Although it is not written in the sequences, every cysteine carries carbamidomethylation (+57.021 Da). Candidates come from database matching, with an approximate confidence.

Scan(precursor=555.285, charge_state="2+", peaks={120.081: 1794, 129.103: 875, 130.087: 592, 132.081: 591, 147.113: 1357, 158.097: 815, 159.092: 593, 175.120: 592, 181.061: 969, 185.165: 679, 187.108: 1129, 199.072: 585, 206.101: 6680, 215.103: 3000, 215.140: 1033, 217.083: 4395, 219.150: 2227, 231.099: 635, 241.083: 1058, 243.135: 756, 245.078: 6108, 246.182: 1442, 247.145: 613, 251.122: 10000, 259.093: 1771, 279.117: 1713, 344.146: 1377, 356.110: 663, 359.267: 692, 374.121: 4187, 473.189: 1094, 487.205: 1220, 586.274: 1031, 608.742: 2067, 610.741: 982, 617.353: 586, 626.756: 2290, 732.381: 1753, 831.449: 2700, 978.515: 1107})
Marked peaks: 120.081 F immonium | 129.103 y1-H2O | 130.087 y1-NH3 | 147.113 y1 | 246.182 y2 | 251.122 a2 | 279.117 b2 | 344.146 internal VDE | 356.110 internal DEE-H2O | 359.267 y3 | 374.121 internal DEE | 473.189 internal VDEE | 487.205 internal DEEL | 617.353 y5 | 732.381 y6 | 831.449 y7 | 978.515 y8
Call: MFVDEELVK
Conf.: 99%
Modifications: none
Molecular formula: C50H80N10O16S

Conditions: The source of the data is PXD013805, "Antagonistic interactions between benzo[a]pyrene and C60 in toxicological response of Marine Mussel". The sample is from Mytilus galloprovincialis. Digestive gland homogenised in RIPA buffer; 100 µg protein digested by FASP with trypsin, STAGE-tip cleanup; nano RSLC separation, positive ESI on Orbitrap Velos Pro, data-dependent top-10 CID, label-free. The proteins were cleaved with trypsin. The measurements were made on LTQ Orbitrap Velos.